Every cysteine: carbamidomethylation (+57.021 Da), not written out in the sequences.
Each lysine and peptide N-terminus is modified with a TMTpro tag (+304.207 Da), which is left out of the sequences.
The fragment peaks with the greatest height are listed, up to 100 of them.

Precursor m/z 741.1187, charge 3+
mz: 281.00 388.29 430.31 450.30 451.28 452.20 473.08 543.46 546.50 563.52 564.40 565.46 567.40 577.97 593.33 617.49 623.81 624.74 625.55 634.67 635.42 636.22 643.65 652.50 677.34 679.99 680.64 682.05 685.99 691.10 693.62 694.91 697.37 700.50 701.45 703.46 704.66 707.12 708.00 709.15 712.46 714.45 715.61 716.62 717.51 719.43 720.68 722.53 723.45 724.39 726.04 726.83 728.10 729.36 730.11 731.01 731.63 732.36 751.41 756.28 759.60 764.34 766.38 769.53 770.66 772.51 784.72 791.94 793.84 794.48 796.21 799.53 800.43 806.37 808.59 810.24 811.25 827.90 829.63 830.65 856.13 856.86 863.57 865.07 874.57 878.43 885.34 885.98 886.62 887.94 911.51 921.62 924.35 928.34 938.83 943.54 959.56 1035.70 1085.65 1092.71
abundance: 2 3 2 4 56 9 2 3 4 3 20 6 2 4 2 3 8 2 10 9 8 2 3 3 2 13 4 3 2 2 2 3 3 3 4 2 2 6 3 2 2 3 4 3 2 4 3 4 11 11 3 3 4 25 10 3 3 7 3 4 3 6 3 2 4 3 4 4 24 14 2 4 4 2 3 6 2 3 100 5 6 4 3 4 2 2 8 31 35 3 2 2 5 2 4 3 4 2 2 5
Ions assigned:
451.28: y1
564.40: y2
635.42: y3
863.57: y5
625.55: y8^2
1085.65: b7
679.99: b9^2
729.36: b10^2
793.84: b11^2
829.63: b12^2
885.98: b13^2
712.46: b4-H2O
452.20: y1 13C
565.46: y2 13C
Sequence: AQIIELLCIVEALK 0.99
Chemical formula: C89[13C]14H179N19[15N]4O27S | Error: -3.1 ppm | Share of listed intensity explained: 46% | Cleavages seen: 7 of 13 | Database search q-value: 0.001 | Organism: Homo sapiens | Order taken from the database: A1-L6, C8-I9

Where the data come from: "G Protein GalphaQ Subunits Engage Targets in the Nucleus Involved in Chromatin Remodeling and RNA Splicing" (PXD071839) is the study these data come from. The biological source of the sample is Homo sapiens. The sample: strain: HEK293A; material: cells; extract: streptavidin pulldown of biotinylated proteins; multiplexed conditions: Galphaq(Q209L)-TurboID, Galphaq(wild type)-TurboID, TurboID-CaaX control. The proteins were cleaved with trypsin. The mass spectrometer used was Orbitrap Fusion, with CID as the fragmentation method. Fragment tolerance: 0.5 m/z.